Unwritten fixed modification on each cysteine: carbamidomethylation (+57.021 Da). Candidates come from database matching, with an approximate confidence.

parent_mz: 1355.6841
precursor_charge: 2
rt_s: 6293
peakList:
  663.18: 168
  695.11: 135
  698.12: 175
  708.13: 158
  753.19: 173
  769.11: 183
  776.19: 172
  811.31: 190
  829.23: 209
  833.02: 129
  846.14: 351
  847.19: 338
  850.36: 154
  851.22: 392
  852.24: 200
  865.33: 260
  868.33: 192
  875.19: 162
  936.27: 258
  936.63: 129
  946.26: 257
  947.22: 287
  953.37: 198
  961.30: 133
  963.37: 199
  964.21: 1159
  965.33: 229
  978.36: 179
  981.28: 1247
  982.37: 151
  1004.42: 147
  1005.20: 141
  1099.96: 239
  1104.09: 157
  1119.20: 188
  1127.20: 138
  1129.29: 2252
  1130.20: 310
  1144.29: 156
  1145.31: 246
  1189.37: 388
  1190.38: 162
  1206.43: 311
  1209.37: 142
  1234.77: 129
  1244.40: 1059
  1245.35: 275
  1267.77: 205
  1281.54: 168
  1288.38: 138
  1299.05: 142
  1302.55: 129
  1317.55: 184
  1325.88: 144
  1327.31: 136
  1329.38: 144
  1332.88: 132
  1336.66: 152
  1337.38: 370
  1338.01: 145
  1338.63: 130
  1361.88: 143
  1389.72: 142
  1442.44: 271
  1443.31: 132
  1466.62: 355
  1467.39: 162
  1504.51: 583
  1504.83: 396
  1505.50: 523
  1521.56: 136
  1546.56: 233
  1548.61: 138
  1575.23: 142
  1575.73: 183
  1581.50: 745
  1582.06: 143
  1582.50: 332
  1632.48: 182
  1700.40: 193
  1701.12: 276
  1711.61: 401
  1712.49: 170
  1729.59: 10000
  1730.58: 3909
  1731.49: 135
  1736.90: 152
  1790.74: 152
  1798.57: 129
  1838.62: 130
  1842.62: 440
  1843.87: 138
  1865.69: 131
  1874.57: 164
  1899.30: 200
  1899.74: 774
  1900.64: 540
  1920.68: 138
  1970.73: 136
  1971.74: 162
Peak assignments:
1729.59 → y16
1730.58 → y16 13C
1129.29 → y10
981.28 → b10
964.21 → b10-NH3
1244.40 → y11
1899.74 → y18
1581.50 → b16
1504.51 → y13
1900.64 → y18 13C
1842.62 → y17
1711.61 → y16-H2O
851.22 → b9-NH3
1189.37 → b13-NH3
1466.62 → b15
846.14 → y7
1206.43 → b13
1130.20 → y10 13C
1245.35 → y11 13C
865.33 → y16 2+
1099.96 → y21 2+
965.33 → b10-NH3 13C
829.23 → y7-NH3
852.24 → b9-NH3 13C
1712.49 → y16-H2O 13C
1190.38 → b13-NH3 13C
982.37 → b10 13C
Sequences that fit:
- LDALVNNAGIPGAFIDPADQTVDDIR, firm
Elemental formula: C118H188N32O41; Theoretical neutral mass: 2709.3610 Da; Error: -2.7 ppm; Share of listed intensity explained: 67%; Precursor neutral mass: 2709.354 Da; Order not fixed by the main ion series: L1-V5, N6-A8, P11-A13, F14-I15, P17-D19, Q20-R26

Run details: Origin (species): Rhizobium cf. leguminosarum. Recorded for this sample: material: whole cell lysate; treatment: sulfoquinovose. Proteolysis: trypsin. Acquisition: CID on LTQ Orbitrap Elite. Fragments were measured at unit resolution, so match them within 0.5 m/z.